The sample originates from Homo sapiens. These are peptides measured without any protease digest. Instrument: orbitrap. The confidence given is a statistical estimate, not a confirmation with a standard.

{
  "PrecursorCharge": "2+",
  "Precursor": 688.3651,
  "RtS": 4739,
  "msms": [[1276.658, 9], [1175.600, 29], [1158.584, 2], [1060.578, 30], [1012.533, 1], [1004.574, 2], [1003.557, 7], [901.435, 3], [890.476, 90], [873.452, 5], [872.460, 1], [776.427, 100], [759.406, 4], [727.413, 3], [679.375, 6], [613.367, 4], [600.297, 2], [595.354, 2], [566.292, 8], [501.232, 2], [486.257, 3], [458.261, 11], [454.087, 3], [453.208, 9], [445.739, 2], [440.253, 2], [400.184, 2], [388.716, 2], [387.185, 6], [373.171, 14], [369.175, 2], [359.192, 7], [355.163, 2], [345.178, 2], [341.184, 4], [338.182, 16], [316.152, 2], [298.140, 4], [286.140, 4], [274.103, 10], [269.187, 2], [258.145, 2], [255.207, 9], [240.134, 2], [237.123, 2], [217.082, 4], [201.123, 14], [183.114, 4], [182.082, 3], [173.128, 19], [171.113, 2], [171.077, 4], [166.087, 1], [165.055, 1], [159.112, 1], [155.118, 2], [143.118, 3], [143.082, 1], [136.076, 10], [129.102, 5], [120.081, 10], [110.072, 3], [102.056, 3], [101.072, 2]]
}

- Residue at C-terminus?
  That is tyrosine (Y).

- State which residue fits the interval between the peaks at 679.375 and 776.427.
  Subtraction gives 97.052, which matches the residue mass of proline (P) (97.053).

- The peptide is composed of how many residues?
  12 amino acid residues.

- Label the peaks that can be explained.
  m/z 182.082: y1
m/z 338.182: y2
m/z 453.208: y3
m/z 566.292: y4
m/z 679.375: y5
m/z 776.427: y6
m/z 388.716: y6^2
m/z 890.476: y7
m/z 445.739: y7^2
m/z 1003.557: y8
m/z 1060.578: y9
m/z 1175.600: y10
m/z 1276.658: y11
m/z 201.123: b2
m/z 316.152: b3
m/z 373.171: b4
m/z 486.257: b5
m/z 600.297: b6
m/z 759.406: y6-17
m/z 872.460: y7-18
m/z 873.452: y7-17
m/z 1158.584: y10-17
m/z 183.114: b2-18
m/z 298.140: b3-18
m/z 355.163: b4-18
m/z 173.128: a2
m/z 345.178: a4
m/z 458.261: a5
m/z 143.118: int(GI-28)
m/z 171.113: int(GI)
m/z 217.082: int(TD)
m/z 274.103: int(TDG)
m/z 286.140: int(DGI)
m/z 387.185: int(TDGI)
m/z 400.184: int(DGIN)
m/z 595.354: int(PLIDR)
m/z 136.076: Y immonium

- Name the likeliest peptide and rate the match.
  VTDGINPLIDRY 0.99